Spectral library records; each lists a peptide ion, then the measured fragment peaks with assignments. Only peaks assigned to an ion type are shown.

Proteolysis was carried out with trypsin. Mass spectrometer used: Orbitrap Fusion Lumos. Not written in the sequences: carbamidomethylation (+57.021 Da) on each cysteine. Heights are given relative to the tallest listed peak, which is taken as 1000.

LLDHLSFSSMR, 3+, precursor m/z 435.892
714.325 : 1000 <y6>
175.119 : 771 <y1>
827.404 : 656 <y7>
480.225 : 331 <y4>
627.293 : 281 <y5>
199.181 : 219 <a2>
393.192 : 190 <y3>
482.737 : 187 <y8++>
158.092 : 136 <y1-NH3>
540.249 : 101 <y9++>
479.263 : 101 <b4>
227.176 : 100 <b2>
809.399 : 96 <y7-H2O>
696.318 : 93 <y6-H2O>
451.265 : 89 <a4>
661.367 : 68 <b6-H2O>
596.794 : 65 <y10++>
531.251 : 64 <y9-H2O++>
457.241 : 59 <b8++>
289.134 : 57 <y2-NH3>
306.160 : 55 <y2>
473.730 : 54 <y8-H2O++>
679.378 : 53 <b6>
Reliability: 0.99